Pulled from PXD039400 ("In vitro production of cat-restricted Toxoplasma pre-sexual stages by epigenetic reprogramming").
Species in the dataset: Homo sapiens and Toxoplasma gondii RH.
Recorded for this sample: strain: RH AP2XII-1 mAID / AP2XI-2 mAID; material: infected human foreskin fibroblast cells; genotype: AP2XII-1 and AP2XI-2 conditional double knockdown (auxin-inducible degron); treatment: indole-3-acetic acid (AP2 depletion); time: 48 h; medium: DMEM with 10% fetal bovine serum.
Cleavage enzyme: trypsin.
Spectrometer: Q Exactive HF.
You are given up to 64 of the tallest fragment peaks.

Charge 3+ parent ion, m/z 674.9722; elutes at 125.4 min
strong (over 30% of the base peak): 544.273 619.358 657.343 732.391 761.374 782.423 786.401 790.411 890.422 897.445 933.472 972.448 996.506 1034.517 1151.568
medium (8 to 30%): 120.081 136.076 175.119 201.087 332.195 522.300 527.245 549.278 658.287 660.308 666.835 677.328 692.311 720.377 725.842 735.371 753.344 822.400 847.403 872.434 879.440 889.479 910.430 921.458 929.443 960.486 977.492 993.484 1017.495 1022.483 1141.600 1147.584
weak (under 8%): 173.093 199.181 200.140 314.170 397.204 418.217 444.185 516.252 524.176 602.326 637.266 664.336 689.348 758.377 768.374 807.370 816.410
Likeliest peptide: IC[+57.0215]YEAETC[+57.0215]VDYPALYR
Chance of being right: 90%
Also possible: none close
Modified residues: carbamidomethylation on C2 and carbamidomethylation on C8; Molecular formula: C89H131N21O29S2; Theoretical neutral mass: 2021.8863 Da; Cleavages seen: 7 of 15; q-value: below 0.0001; Protein's organism: Toxoplasma gondii; Observed mass: 2021.895 Da; Order not shown by the fragments: I1-A5, E6-C8, A13-Y15
Explained peaks:
* 136.076 = immonium Y
* 175.119 = y1
* 522.300 = y4
* 602.326 = y5-NH3
* 619.358 = y5
* 637.266 = b5
* 782.423 = y6
* 879.440 = y7-H2O
* 897.445 = y7
* 996.506 = y8